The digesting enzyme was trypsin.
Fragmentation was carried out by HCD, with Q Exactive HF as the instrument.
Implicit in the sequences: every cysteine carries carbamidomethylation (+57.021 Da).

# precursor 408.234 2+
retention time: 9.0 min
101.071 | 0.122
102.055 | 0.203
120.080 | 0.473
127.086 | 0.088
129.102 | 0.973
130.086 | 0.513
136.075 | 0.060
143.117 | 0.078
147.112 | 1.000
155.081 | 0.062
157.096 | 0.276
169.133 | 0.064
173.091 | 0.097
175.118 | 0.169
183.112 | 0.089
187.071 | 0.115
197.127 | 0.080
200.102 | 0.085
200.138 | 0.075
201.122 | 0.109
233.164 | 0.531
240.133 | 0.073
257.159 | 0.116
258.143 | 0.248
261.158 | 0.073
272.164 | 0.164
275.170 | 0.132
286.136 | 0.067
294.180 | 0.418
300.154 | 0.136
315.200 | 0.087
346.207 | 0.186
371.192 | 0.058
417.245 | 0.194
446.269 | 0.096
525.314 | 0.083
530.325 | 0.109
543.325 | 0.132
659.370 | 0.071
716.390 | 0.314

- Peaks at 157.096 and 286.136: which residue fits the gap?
  The two peaks differ by 129.040; this matches glutamate (E), residue mass 129.043.

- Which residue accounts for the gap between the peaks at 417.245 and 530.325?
  The residue matching the gap of 113.080 is leucine or isoleucine (L/I), residue mass 113.084.

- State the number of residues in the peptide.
  It contains 8 residues.

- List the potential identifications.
  1) VGELAAQK: 0.99

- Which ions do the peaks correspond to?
  y1 147.112
a2 129.102
y1-NH3 130.086
y7 716.390
b2 157.096
a3 258.143
imm E 102.055
y4 417.245
y3 346.207
internal-GEL 300.154
y2 275.170
imm Q 101.071
y2-H2O 257.159
internal-GE 187.071
y5 530.325
internal-AQ 200.102
y6 659.370
b3 286.136
internal-GELA 371.192

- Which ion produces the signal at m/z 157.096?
  The ion b2 accounts for m/z 157.096: the first 2 residues (VG), charge 1+.

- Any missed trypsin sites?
  Zero missed sites.